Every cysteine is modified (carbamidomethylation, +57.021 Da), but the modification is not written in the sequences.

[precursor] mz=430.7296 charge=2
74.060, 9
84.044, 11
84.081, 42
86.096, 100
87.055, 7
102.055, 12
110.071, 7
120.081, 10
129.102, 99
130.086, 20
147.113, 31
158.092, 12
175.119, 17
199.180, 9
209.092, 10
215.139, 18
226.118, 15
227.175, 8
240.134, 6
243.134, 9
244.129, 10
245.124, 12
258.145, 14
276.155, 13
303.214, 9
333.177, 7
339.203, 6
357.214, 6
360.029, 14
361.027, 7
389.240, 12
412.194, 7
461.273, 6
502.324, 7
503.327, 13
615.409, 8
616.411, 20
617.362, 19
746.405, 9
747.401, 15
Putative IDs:
#1 KN[Deamidated]LGNGEK (prob. 0.55)
#2 KNLGN[Deamidated]GEK (prob. 0.40)
Fragment matches for the first candidate:
74.060, 9 "unknown"
84.044, 11 "imm E-H2O"
84.081, 42 "imm K-NH3"
86.096, 100 "imm L/I"
87.055, 7 "imm N"
102.055, 12 "imm E"
110.071, 7 "unknown"
120.081, 10 "unknown"
129.102, 99 "y1-H2O"
130.086, 20 "y1-NH3"
147.113, 31 "y1"
158.092, 12 "unknown"
175.119, 17 "unknown"
199.180, 9 "unknown"
209.092, 10 "unknown"
215.139, 18 "unknown"
226.118, 15 "b2-H2O"
227.175, 8 "unknown"
240.134, 6 "unknown"
243.134, 9 "unknown"
244.129, 10 "b2"
245.124, 12 "unknown"
258.145, 14 "y2-H2O"
276.155, 13 "y2"
303.214, 9 "unknown"
333.177, 7 "y3"
339.203, 6 "b3-H2O"
357.214, 6 "b3"
360.029, 14 "unknown"
361.027, 7 "unknown"
389.240, 12 "unknown"
412.194, 7 "unknown"
461.273, 6 "unknown"
502.324, 7 "unknown"
503.327, 13 "unknown"
615.409, 8 "unknown"
616.411, 20 "unknown"
617.362, 19 "unknown"
746.405, 9 "unknown"
747.401, 15 "unknown"

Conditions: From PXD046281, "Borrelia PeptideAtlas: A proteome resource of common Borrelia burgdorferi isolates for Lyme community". Material from Borreliella burgdorferi was analysed. The sample: run type: fraction series; strain: B31-5A4; extract: total proteome, high pH reversed-phase fractionation; fraction: fraction 11.